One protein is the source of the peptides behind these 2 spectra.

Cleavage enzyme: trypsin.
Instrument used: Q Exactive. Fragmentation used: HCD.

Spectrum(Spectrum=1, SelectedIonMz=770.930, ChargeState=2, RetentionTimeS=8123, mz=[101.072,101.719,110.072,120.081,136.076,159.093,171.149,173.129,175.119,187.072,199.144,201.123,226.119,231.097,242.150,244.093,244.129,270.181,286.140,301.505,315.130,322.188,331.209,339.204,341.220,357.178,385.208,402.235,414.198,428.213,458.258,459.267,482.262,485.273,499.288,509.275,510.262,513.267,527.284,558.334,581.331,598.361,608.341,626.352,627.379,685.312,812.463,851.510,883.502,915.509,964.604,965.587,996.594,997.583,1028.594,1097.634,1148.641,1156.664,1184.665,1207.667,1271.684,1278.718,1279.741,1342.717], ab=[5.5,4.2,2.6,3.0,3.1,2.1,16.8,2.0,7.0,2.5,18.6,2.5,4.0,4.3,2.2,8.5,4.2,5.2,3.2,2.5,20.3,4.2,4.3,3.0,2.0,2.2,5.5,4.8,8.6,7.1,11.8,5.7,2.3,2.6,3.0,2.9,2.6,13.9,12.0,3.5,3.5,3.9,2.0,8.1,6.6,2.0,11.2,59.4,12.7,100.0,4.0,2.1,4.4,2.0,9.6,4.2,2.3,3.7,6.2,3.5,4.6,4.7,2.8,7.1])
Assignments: 101.072 [imm Q] | 171.149 [a2] | 175.119 [y1] | 187.072 [int. AD] | 199.144 [b2] | 242.150 [int. QI] | 244.093 [int. DQ] | 270.181 [b3] | 286.140 [int. VAD] | 315.130 [int. ADQ] | 331.209 [y3] | 339.204 [int. QIP] | 341.220 [int. LVQ] | 357.178 [int. DQI] | 385.208 [b4] | 414.198 [int. VADQ] | 428.213 [int. ADQI] | 458.258 [y8++] | 459.267 [y4] | 485.273 [a5] | 513.267 [b5] | 558.334 [y5] | 598.361 [a6] | 608.341 [b6-H2O] | 626.352 [b6] | 851.510 [y8-CH4SO] | 915.509 [y8] | 1028.594 [y9] | 1271.684 [y11] | 1278.718 [y12-CH4SO] | 1342.717 [y12]
Candidate peptides:
* VVADQIPM[Oxidation]LVQGVR 99%
Further peaks fit a co-eluting peptide: AATLSTLAGQPLLER [z=2] - 244.129 [b3] | 627.379 [y5] | 812.463 [y7] | 883.502 [y8] | 1097.634 [y10] | 1184.665 [y11]

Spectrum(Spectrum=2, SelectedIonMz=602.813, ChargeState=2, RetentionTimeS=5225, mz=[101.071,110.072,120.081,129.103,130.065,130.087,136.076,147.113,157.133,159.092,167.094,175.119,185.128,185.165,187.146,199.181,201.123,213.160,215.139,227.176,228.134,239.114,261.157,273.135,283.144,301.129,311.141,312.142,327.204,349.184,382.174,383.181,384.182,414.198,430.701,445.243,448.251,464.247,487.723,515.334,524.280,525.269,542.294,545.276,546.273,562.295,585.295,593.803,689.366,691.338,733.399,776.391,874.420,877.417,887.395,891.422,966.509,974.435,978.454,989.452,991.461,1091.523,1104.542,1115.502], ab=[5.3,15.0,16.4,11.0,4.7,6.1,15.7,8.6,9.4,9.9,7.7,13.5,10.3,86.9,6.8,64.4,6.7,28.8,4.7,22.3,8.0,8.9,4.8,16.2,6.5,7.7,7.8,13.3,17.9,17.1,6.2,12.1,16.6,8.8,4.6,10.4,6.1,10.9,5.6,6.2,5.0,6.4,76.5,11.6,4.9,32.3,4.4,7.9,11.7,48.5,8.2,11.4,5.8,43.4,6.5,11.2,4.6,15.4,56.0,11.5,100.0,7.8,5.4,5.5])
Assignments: 120.081 [imm F] | 129.103 [y1-H2O] | 130.087 [y1-NH3] | 147.113 [y1] | 199.181 [a2] | 227.176 [b2] | 261.157 [y2] | 445.243 [y4] | 524.280 [y5-H2O] | 525.269 [y5-NH3] | 542.294 [y5] | 546.273 [y10++] | 689.366 [y6] | 776.391 [y7] | 891.422 [y8] | 978.454 [y9]
Candidate peptides:
* LLSDSFPPSNK 99%

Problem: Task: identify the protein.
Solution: Talin-1 (TLN1, P54939, Gallus gallus).